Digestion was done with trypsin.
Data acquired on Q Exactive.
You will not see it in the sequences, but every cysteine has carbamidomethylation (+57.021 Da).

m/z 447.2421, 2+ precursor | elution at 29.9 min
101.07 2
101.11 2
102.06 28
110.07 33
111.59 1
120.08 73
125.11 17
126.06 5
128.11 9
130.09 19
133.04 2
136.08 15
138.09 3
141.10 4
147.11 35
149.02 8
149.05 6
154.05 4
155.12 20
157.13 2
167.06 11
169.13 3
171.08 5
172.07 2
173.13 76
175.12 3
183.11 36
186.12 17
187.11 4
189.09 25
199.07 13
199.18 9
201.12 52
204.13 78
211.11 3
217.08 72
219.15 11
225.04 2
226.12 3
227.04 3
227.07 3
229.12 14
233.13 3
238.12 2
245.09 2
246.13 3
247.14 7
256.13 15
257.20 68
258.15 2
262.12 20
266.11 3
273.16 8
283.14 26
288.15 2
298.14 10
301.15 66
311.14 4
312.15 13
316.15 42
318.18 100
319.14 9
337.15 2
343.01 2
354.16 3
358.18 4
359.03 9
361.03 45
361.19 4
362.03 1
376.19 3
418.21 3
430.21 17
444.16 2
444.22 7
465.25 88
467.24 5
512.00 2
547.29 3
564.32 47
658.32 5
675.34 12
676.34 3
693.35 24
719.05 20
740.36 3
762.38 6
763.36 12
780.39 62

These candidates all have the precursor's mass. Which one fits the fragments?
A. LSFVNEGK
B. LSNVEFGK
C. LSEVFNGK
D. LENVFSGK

Answer: C (LSEVFNGK).

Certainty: almost certain, 99%
Interpreted peaks:
m/z 101.11: imm. K
m/z 102.06: imm. E
m/z 120.08: imm. F
m/z 130.09: y1-NH3
m/z 147.11: y1
m/z 172.07: internal-NG
m/z 173.13: a2
m/z 183.11: b2-H2O
m/z 186.12: y2-H2O
m/z 187.11: y2-NH3
m/z 189.09: internal-SE-CO
m/z 199.07: internal-SE-H2O
m/z 201.12: b2
m/z 204.13: y2
m/z 211.11: internal-EV-H2O
m/z 217.08: internal-SE
m/z 219.15: internal-VF-CO
m/z 229.12: internal-EV
m/z 233.13: y4++
m/z 247.14: internal-VF
m/z 262.12: internal-FN
m/z 298.14: internal-SEV-H2O
m/z 301.15: y3-NH3
m/z 312.15: b3-H2O
m/z 316.15: internal-SEV
m/z 318.18: y3
m/z 319.14: internal-FNG
m/z 358.18: internal-EVF-H2O
m/z 361.19: internal-VFN
m/z 376.19: internal-EVF
m/z 418.21: internal-VFNG
m/z 465.25: y4
m/z 547.29: y5-NH3
m/z 564.32: y5
m/z 675.34: y6-H2O
m/z 693.35: y6
m/z 762.38: y7-H2O
m/z 763.36: y7-NH3
m/z 780.39: y7